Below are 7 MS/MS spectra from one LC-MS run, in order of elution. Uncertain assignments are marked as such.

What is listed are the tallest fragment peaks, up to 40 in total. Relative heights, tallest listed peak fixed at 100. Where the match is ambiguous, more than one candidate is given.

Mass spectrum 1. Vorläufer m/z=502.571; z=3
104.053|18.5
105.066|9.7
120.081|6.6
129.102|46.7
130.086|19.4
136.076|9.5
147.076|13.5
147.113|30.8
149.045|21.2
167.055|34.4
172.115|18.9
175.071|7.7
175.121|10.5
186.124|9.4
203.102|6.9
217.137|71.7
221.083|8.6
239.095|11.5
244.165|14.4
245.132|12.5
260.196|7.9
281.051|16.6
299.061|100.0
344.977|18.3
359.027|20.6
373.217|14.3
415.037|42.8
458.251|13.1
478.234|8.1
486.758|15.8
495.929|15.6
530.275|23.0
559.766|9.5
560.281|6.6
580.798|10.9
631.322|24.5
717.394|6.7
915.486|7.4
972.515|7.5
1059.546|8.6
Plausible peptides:
#1 SSNVYGPHQYPEK - probable
Chemical formula: C67H96N18O22 | Theoretical neutral mass: 1504.6947 Da | Cleavages seen: 4 of 12 | From protein: dTDP-D-glucose 4,6-dehydratase (TGDS, O95455) | Taxon: Homo sapiens | Residues whose order the peaks leave open: N3-V4, G6-E12
Fragment assignments: {"129.102": "y(1)-H2O", "130.086": "y(1)-NH3", "136.076": "immonium Y", "147.076": "a(2)", "147.113": "y(1)", "175.071": "b(2)", "478.234": "y(8) 2+", "559.766": "y(9) 2+"}
Probable second peptide in the scan: MITTSGPTSEKPTR (3+, m/z 502.59): b(2) 245.132, y(3) 373.217, y(8) 915.486, y(9) 972.515, y(10) 1059.546

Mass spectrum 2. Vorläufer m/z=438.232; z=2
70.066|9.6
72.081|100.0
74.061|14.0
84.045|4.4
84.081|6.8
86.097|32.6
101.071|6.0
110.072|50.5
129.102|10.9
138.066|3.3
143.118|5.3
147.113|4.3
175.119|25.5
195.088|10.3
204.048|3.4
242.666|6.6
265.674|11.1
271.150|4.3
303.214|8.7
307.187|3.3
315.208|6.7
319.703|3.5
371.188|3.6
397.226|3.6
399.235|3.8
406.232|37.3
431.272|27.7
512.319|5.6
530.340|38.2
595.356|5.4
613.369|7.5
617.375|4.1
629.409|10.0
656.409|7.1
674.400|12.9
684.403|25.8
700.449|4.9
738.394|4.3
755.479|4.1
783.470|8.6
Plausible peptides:
#1 HGM[+15.9949]FLVR - probable
Chemical formula: C39H62N12O9S | Theoretical neutral mass: 874.4483 Da | Cleavages seen: 3 of 6 | From protein: Crk-like protein (CRKL, P46109) | Taxon: Homo sapiens | Residues whose order the peaks leave open: M3-V6
Fragment assignments: {"72.081": "immonium V", "86.097": "immonium L/I", "110.072": "immonium H", "175.119": "y(1)", "195.088": "b(2)", "406.232": "precursor-CH4SO 2+", "617.375": "y(5)-CH4SO", "674.400": "y(6)-CH4SO", "738.394": "y(6)"}
Probable second peptide in the scan: IRELTAVVQKR (3+, m/z 438.27): y(2) 303.214, b(3) 399.235, y(3) 431.272, b(4) 512.319, y(4) 530.340, b(5) 613.369, y(5) 629.409, b(6) 684.403, y(6) 700.449, b(7) 783.470

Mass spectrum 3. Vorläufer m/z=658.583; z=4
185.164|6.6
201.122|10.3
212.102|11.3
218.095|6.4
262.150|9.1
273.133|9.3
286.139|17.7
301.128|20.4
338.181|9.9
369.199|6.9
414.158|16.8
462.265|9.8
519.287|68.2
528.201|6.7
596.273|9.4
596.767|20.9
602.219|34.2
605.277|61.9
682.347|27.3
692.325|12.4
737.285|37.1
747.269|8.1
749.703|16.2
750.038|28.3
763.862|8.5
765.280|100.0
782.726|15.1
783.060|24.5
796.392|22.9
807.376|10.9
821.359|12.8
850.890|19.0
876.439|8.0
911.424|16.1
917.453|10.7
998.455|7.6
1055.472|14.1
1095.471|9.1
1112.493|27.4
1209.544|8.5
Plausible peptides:
#1 GDIVYIHKEVDKNWLEGEHHGR - probable
Chemical formula: C117H175N35O35 | Theoretical neutral mass: 2630.2990 Da | Cleavages seen: 6 of 21 | From protein: Vinexin (SORBS3, O60504) | Taxon: Homo sapiens | Residues whose order the peaks leave open: G1-I3, Y5-H7, K8-L15, G17-H19, H20-R22
Fragment assignments: {"286.139": "b(3)", "369.199": "y(3)", "692.325": "y(6)", "749.703": "y(18) 3+", "750.038": "y(18) 3+ iso1", "782.726": "y(19) 3+", "783.060": "y(19) 3+ iso1", "821.359": "y(7)", "917.453": "y(15) 2+"}

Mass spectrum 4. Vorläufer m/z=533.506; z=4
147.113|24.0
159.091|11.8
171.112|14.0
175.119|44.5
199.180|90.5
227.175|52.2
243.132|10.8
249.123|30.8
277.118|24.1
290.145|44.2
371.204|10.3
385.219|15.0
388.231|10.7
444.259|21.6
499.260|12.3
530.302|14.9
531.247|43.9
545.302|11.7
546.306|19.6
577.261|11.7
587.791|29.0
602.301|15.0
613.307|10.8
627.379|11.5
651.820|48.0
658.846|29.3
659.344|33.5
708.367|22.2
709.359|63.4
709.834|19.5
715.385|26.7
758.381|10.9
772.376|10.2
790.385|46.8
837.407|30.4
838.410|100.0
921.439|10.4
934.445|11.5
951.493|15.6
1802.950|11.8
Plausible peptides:
#1 KGNAQNTDGAIWQWRDDR - probable
Chemical formula: C90H135N31O30 | Theoretical neutral mass: 2129.9991 Da | Cleavages seen: 8 of 17 | From protein: E3 ubiquitin-protein ligase TRIP12 (TRIP12, Q14669) | Taxon: Homo sapiens | Residues whose order the peaks leave open: K1-A4, T7-D8, G9-A10, W12-D16
Fragment assignments: {"159.091": "immonium W", "175.119": "y(1)", "290.145": "y(2)", "371.204": "b(4)", "499.260": "b(5)", "531.247": "y(7) 2+", "587.791": "y(8) 2+", "613.307": "b(6)", "651.820": "y(10) 2+", "921.439": "b(16) 2+"}
Probable second peptide in the scan: LLEYTPTAR (2+, m/z 532.29): b(2) 227.175, y(4) 444.259, y(5) 545.302, y(6) 708.367, y(7) 837.407

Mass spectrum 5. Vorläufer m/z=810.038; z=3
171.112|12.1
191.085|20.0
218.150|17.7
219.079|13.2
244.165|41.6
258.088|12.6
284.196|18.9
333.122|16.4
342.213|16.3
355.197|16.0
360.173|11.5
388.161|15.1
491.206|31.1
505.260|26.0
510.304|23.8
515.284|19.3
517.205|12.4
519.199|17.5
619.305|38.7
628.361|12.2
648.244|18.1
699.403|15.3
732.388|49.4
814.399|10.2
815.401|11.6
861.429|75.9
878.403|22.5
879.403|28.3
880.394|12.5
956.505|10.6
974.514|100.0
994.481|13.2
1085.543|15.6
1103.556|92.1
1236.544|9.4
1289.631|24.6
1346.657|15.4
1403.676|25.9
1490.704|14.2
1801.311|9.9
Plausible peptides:
#1 KAAAPAPEEEMDECEQALAAEPK - probable
Chemical formula: C101H162N26O39S2 | Theoretical neutral mass: 2427.0934 Da | Cleavages seen: 8 of 22 | From protein: Elongation factor 1-gamma (EEF1G, P26641) | Taxon: Homo sapiens | Residues whose order the peaks leave open: K1-A4, P5-A6, P7-E10, M11-C14, E15-Q16, A19-E21, P22-K23
Fragment assignments: {"244.165": "y(2)", "342.213": "b(4)", "355.197": "y(3)-H2O", "510.304": "b(6)", "515.284": "y(5)", "628.361": "y(6)", "699.403": "y(7)", "956.505": "y(9)", "994.481": "b(10)"}

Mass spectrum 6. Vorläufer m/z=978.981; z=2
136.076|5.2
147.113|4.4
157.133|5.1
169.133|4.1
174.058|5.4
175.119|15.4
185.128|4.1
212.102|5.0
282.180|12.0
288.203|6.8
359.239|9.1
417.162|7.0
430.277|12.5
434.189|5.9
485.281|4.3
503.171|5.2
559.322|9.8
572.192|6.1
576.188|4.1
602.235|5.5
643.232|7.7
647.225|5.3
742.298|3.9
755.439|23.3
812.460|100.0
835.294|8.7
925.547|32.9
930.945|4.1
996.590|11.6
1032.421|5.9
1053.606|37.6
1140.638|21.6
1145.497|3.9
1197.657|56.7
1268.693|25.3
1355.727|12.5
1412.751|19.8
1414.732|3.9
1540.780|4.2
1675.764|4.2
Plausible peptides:
#1 LQDEEASMGASYSKSLIK - uncertain
Fragment assignments: {"136.076": "immonium Y", "147.113": "y(1)", "925.547": "y(8)", "996.590": "y(9)", "1032.421": "b(10)", "1053.606": "y(10)"}

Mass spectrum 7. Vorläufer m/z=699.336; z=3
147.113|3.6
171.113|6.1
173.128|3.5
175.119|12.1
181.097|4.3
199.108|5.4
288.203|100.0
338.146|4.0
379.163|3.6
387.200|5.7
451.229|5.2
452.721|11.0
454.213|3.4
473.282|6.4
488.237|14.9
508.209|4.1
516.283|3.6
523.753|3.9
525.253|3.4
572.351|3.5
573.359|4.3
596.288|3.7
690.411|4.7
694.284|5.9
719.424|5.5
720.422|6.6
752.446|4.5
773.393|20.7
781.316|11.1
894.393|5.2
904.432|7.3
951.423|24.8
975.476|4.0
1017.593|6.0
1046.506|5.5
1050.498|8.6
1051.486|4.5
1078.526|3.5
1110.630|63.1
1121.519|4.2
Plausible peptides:
#1 EAHLPPGAMAAVGLSWEECK - secure
Chemical formula: C92H142N24O28S2 | Theoretical neutral mass: 2094.9867 Da | Cleavages seen: 13 of 19 | From protein: Fatty acid synthase (FASN, P49327) | Taxon: Homo sapiens | Residues whose order the peaks leave open: E1-H3, P5-A8, E18-C19
Fragment assignments: {"147.113": "y(1)", "338.146": "b(3)", "379.163": "y(3)", "387.200": "b(8) 2+", "451.229": "b(4)", "452.721": "b(9) 2+", "454.213": "internal PPGAM", "488.237": "b(10) 2+", "508.209": "y(4)", "523.753": "b(11) 2+", "694.284": "y(5)", "773.393": "b(8)", "781.316": "y(6)", "894.393": "y(7)", "904.432": "b(9)", "951.423": "y(8)", "975.476": "b(10)", "1046.506": "b(11)", "1050.498": "y(9)", "1121.519": "y(10)"}

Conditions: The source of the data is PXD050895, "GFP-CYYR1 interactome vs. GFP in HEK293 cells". Origin (species): Homo sapiens. The protease here was trypsin. Instrument: Q Exactive HF-X (fragmentation by HCD).